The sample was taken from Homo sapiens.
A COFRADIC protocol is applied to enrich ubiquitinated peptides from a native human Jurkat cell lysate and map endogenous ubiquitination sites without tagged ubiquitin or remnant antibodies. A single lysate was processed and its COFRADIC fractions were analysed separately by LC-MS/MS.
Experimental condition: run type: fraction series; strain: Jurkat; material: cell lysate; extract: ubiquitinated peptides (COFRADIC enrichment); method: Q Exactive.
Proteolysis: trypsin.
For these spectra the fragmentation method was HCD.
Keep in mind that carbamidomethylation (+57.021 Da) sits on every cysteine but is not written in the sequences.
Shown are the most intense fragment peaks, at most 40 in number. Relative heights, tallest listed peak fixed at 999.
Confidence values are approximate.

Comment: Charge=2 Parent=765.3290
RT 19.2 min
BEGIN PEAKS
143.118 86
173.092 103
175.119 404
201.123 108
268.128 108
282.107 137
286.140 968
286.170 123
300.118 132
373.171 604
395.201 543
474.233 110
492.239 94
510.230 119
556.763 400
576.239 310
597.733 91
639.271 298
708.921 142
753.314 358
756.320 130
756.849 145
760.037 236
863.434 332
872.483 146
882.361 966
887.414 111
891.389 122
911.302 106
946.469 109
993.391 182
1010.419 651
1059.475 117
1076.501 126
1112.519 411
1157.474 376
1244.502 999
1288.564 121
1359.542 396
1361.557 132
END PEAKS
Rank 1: [+42.0106]-KDSFQENEDGYR 0.99
Calculated monoisotopic mass: 1528.6430 Da
Precursor error: +0.3 ppm
Matched intensity: 66%
Cleavages seen: 10 of 11
Species: Homo sapiens
Labelled peaks: 175.119 -> y1 | 395.201 -> y3 | 510.230 -> y4 | 639.271 -> y5 | 753.314 -> y6 | 882.361 -> y7 | 1010.419 -> y8 | 1157.474 -> y9 | 1244.502 -> y10 | 1359.542 -> y11 | 286.140 -> b2 | 373.171 -> b3 | 891.389 -> b7 | 993.391 -> y8-NH3 | 268.128 -> b2-H2O | 143.118 -> a1 | 756.320 -> precursor-H2O(2+)